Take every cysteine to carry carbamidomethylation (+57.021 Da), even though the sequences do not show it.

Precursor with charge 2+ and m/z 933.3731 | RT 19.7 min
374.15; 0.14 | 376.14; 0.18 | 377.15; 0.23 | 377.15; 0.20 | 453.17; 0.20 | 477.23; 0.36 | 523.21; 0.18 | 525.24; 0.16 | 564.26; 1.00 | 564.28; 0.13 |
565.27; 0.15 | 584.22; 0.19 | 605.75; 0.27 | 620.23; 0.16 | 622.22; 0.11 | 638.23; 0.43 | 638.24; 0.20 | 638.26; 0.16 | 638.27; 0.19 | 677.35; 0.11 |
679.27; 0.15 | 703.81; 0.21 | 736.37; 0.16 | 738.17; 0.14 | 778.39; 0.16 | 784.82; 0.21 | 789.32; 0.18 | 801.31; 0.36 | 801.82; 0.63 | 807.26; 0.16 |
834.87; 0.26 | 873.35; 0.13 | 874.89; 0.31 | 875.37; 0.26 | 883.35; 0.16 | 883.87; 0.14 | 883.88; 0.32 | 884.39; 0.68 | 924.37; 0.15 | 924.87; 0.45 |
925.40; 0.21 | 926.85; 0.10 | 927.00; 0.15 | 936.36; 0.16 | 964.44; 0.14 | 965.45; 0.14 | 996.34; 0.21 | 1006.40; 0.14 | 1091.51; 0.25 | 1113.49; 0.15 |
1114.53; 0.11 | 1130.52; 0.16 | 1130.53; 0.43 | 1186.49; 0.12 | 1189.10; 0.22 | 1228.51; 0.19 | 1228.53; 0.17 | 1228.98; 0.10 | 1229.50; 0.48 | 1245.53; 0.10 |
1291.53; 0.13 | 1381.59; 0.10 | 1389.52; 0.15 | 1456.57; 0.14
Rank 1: YTEEDPS[+79.9663]GETLSSENK
Est. probability: 99%
Calculated mass: 1864.7252 Da; Precursor error: +3.5 ppm; Precursor neutral mass: 1864.732 Da; Order taken from the database: Y1-T2, P6-S7, G8-E9, S13-K16
Assigned peaks:
- 477.23: y4
- 564.26: y5
- 677.35: y6
- 778.39: y7
- 964.44: y9
- 1228.51: y11
- 801.31: y14 2+
- 523.21: b4
- 638.23: b5
- 1389.52: b12
- 1130.53: y11-H3PO4
- 605.75: y11-H2O 2+
- 376.14: b3-H2O
- 620.23: b5-H2O
- 1291.53: b12-H3PO4
- 884.39: precursor-H3PO4 2+
- 924.37: precursor-H2O 2+
- 924.87: precursor-NH3 2+
- 965.45: y9 iso1

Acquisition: The origin of the sample is Homo sapiens. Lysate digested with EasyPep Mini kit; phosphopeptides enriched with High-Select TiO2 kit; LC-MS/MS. Sample conditions: strain: HEK293T; material: cell lysate; extract: TiO2 phosphopeptide enrichment. The proteins were cleaved with trypsin.